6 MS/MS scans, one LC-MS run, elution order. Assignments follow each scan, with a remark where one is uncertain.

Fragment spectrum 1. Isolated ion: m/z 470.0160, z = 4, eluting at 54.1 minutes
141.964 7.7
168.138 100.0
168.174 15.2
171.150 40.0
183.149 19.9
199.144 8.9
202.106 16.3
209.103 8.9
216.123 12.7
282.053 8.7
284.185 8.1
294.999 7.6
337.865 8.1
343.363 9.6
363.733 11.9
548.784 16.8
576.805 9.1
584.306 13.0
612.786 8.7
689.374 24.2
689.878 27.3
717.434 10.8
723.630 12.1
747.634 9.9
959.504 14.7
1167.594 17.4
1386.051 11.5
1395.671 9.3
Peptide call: VVSTLPIAHQD(cam)WLRGK
Posterior probability: 30%
Next best: none
What each peak is:
141.964 7.7 ?
168.138 100.0 ?
168.174 15.2 ?
171.150 40.0 a2
183.149 19.9 ?
199.144 8.9 b2
202.106 16.3 ?
209.103 8.9 ?
216.123 12.7 ?
282.053 8.7 ?
284.185 8.1 ?
294.999 7.6 ?
337.865 8.1 ?
343.363 9.6 ?
363.733 11.9 ?
548.784 16.8 y8++
576.805 9.1 ?
584.306 13.0 y9++
612.786 8.7 ?
689.374 24.2 y11++
689.878 27.3 y11++ isotope
717.434 10.8 ?
723.630 12.1 ?
747.634 9.9 ?
959.504 14.7 y7
1167.594 17.4 y9
1386.051 11.5 ?
1395.671 9.3 ?

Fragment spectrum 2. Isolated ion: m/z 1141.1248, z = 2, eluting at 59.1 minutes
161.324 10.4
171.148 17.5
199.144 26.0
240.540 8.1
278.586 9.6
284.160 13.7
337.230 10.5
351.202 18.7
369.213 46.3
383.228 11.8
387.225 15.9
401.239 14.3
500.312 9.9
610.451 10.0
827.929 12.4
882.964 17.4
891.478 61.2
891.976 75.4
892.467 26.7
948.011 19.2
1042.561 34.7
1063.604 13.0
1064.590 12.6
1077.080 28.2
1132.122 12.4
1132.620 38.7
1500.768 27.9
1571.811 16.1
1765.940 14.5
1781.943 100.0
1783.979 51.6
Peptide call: VVSTLPIAH(cam)QDWLRGKEFK
Posterior probability: 25%
Next best: VVSTLPIAHQD(cam)WLRGKEFK - 15%
Localization is not certain.
What each peak is, assuming the first:
161.324 10.4 ?
171.148 17.5 a2
199.144 26.0 b2
240.540 8.1 ?
278.586 9.6 ?
284.160 13.7 ?
337.230 10.5 ?
351.202 18.7 ?
369.213 46.3 b4-H2O
383.228 11.8 ?
387.225 15.9 b4
401.239 14.3 int. VSTL
500.312 9.9 b5
610.451 10.0 ?
827.929 12.4 ?
882.964 17.4 y14-NH3++
891.478 61.2 y14++
891.976 75.4 y14++ isotope
892.467 26.7 ?
948.011 19.2 y15++
1042.561 34.7 ?
1063.604 13.0 y8
1064.590 12.6 ?
1077.080 28.2 ?
1132.122 12.4 p-H2O++
1132.620 38.7 p-NH3++
1500.768 27.9 y11
1571.811 16.1 y12
1765.940 14.5 ?
1781.943 100.0 y14
1783.979 51.6 ?

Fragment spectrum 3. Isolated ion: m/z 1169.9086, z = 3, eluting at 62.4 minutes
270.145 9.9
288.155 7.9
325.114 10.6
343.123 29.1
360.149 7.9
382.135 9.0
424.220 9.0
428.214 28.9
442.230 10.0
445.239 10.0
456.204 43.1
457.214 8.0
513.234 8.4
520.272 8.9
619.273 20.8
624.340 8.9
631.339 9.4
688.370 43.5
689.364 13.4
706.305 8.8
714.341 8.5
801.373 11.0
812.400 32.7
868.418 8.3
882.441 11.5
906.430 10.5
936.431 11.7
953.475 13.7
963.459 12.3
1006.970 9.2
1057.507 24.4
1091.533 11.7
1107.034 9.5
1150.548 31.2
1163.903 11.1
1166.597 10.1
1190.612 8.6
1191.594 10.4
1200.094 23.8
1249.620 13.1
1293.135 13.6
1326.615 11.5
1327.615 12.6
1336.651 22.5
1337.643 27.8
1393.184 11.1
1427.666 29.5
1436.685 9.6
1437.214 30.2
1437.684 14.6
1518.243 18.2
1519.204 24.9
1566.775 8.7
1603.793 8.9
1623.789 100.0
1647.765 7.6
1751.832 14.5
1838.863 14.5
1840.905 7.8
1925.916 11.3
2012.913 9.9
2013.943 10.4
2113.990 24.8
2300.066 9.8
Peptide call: TISASTQVQGGDFNLYENMRC(cam)H(cam)GVPLVTISR
Posterior probability: 15%
Next best: TISASTQVQGGDFNLYE(cam)NMRC(cam)HGVPLVTISR - 5%; TISASTQVQGGDFNLYENM(cam)RC(cam)HGVPLVTISR - 5%; TISASTQVQGGD(cam)FNLYENMRC(cam)HGVPLVTISR - 5%
Localization is not certain.
What each peak is, assuming the first:
270.145 9.9 ?
288.155 7.9 ?
325.114 10.6 ?
343.123 29.1 ?
360.149 7.9 ?
382.135 9.0 ?
424.220 9.0 ?
428.214 28.9 ?
442.230 10.0 b5-H2O
445.239 10.0 ?
456.204 43.1 ?
457.214 8.0 ?
513.234 8.4 ?
520.272 8.9 ?
619.273 20.8 ?
624.340 8.9 ?
631.339 9.4 ?
688.370 43.5 ?
689.364 13.4 ?
706.305 8.8 ?
714.341 8.5 ?
801.373 11.0 ?
812.400 32.7 ?
868.418 8.3 ?
882.441 11.5 ?
906.430 10.5 ?
936.431 11.7 ?
953.475 13.7 ?
963.459 12.3 ?
1006.970 9.2 ?
1057.507 24.4 ?
1091.533 11.7 ?
1107.034 9.5 b20++
1150.548 31.2 ?
1163.903 11.1 p-H2O+++
1166.597 10.1 ?
1190.612 8.6 ?
1191.594 10.4 ?
1200.094 23.8 ?
1249.620 13.1 ?
1293.135 13.6 ?
1326.615 11.5 ?
1327.615 12.6 ?
1336.651 22.5 ?
1337.643 27.8 ?
1393.184 11.1 ?
1427.666 29.5 ?
1436.685 9.6 ?
1437.214 30.2 ?
1437.684 14.6 ?
1518.243 18.2 ?
1519.204 24.9 ?
1566.775 8.7 ?
1603.793 8.9 y28++
1623.789 100.0 b29++
1647.765 7.6 ?
1751.832 14.5 ?
1838.863 14.5 ?
1840.905 7.8 ?
1925.916 11.3 b18
2012.913 9.9 ?
2013.943 10.4 ?
2113.990 24.8 ?
2300.066 9.8 ?

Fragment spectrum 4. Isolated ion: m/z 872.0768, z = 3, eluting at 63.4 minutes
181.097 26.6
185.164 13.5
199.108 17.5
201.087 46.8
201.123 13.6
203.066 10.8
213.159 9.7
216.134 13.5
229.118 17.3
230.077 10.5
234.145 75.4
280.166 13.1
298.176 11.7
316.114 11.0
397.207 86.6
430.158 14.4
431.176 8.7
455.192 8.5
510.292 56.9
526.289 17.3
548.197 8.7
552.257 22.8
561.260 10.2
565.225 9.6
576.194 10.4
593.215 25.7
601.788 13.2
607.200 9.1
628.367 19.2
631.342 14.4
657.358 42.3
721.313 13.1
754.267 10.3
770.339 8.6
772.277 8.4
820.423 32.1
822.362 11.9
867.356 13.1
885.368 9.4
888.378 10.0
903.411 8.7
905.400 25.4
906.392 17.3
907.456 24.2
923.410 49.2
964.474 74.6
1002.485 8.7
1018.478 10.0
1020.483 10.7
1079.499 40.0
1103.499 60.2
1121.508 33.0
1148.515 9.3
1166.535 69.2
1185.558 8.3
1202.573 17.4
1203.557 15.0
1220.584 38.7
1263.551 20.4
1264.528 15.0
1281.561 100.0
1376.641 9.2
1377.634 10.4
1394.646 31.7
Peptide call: AEDNYKTTPAVLDSDGSYFLYN(deam)K with an M+2 precursor
Posterior probability: 55%
Next best: AEDNYKTTPAVLDSDGSYFLYNK with an M+3 precursor - 15%
The extra dalton could be deamidation or an isotope peak.
What each peak is, assuming the first:
181.097 26.6 ?
185.164 13.5 ?
199.108 17.5 ?
201.087 46.8 b2
201.123 13.6 ?
203.066 10.8 ?
213.159 9.7 ?
216.134 13.5 ?
229.118 17.3 ?
230.077 10.5 ?
234.145 75.4 ?
280.166 13.1 ?
298.176 11.7 ?
316.114 11.0 b3
397.207 86.6 ?
430.158 14.4 b4
431.176 8.7 ?
455.192 8.5 ?
510.292 56.9 ?
526.289 17.3 ?
548.197 8.7 ?
552.257 22.8 ?
561.260 10.2 ?
565.225 9.6 a5
576.194 10.4 b5-NH3
593.215 25.7 b5
601.788 13.2 ?
607.200 9.1 ?
628.367 19.2 ?
631.342 14.4 ?
657.358 42.3 ?
721.313 13.1 b6
754.267 10.3 ?
770.339 8.6 ?
772.277 8.4 ?
820.423 32.1 ?
822.362 11.9 b7
867.356 13.1 ?
885.368 9.4 ?
888.378 10.0 ?
903.411 8.7 ?
905.400 25.4 b8-H2O
906.392 17.3 ?
907.456 24.2 ?
923.410 49.2 b8
964.474 74.6 ?
1002.485 8.7 ?
1018.478 10.0 ?
1020.483 10.7 ?
1079.499 40.0 ?
1103.499 60.2 ?
1121.508 33.0 ?
1148.515 9.3 ?
1166.535 69.2 ?
1185.558 8.3 ?
1202.573 17.4 ?
1203.557 15.0 ?
1220.584 38.7 ?
1263.551 20.4 ?
1264.528 15.0 ?
1281.561 100.0 ?
1376.641 9.2 ?
1377.634 10.4 ?
1394.646 31.7 ?

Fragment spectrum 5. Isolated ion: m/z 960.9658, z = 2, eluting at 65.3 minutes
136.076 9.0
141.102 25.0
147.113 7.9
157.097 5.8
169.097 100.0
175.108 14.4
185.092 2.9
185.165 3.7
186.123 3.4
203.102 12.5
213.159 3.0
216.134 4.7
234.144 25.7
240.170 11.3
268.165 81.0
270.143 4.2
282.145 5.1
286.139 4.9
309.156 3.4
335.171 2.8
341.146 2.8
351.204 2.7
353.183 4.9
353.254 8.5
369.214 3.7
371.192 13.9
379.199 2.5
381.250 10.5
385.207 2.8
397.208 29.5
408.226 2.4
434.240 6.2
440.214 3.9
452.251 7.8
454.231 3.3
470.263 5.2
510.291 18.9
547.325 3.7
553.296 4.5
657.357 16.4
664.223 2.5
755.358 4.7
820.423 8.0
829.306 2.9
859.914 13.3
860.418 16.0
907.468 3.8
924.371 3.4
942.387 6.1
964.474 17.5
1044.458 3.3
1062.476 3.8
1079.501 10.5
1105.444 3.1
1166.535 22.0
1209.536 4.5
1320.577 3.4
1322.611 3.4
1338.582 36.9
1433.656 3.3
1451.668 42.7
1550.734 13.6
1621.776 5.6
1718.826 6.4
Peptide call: TTPAVLD(cam)SDGSYFLYSK
Posterior probability: 75%
Next best: none
What each peak is:
136.076 9.0 Imm-Y
141.102 25.0 int. PA-CO
147.113 7.9 y1
157.097 5.8 ?
169.097 100.0 int. PA
175.108 14.4 a2
185.092 2.9 b2-H2O
185.165 3.7 int. VL-CO
186.123 3.4 ?
203.102 12.5 b2
213.159 3.0 int. VL
216.134 4.7 y2-H2O
234.144 25.7 y2
240.170 11.3 ?
268.165 81.0 int. PAV
270.143 4.2 int. TPA
282.145 5.1 b3-H2O
286.139 4.9 int. LD(cam)
309.156 3.4 ?
335.171 2.8 ?
341.146 2.8 ?
351.204 2.7 ?
353.183 4.9 b4-H2O
353.254 8.5 ?
369.214 3.7 int. TPAV
371.192 13.9 b4
379.199 2.5 y3-H2O
381.250 10.5 int. PAVL
385.207 2.8 int. VLD(cam)
397.208 29.5 y3
408.226 2.4 ?
434.240 6.2 ?
440.214 3.9 ?
452.251 7.8 b5-H2O
454.231 3.3 ?
470.263 5.2 b5
510.291 18.9 y4
547.325 3.7 ?
553.296 4.5 int. PAVLD(cam)
657.357 16.4 y5
664.223 2.5 ?
755.358 4.7 ?
820.423 8.0 y6
829.306 2.9 ?
859.914 13.3 y15++
860.418 16.0 y15++ isotope
907.468 3.8 ?
924.371 3.4 ?
942.387 6.1 ?
964.474 17.5 y8
1044.458 3.3 ?
1062.476 3.8 y9-NH3
1079.501 10.5 y9
1105.444 3.1 ?
1166.535 22.0 y10
1209.536 4.5 ?
1320.577 3.4 y11-H2O
1322.611 3.4 ?
1338.582 36.9 y11
1433.656 3.3 y12-H2O
1451.668 42.7 y12
1550.734 13.6 y13
1621.776 5.6 y14
1718.826 6.4 y15

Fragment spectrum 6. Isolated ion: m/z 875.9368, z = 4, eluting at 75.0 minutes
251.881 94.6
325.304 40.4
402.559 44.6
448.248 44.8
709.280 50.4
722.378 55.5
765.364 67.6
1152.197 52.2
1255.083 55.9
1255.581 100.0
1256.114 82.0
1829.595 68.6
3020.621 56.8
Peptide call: unknown

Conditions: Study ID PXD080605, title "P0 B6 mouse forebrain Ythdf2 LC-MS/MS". Forebrain lysate co-immunoprecipitated with Ythdf2 antibody or IgG on Protein A/G Dynabeads; SDS-PAGE, in-gel reduction, alkylation and trypsin/Lys-C digestion; C18 cleanup; nanoLC (PepMap C18, 50 cm) on a Q Exactive Plus. Experimental condition: organism: Mus musculus; strain: C57BL/6; material: forebrain; time: postnatal day 0; genotype: wild type; treatment: IgG control pull-down; extract: co-immunoprecipitation, in-gel digest. Enzyme used for proteolysis: trypsin. Run on Q Exactive Plus, fragmented with HCD.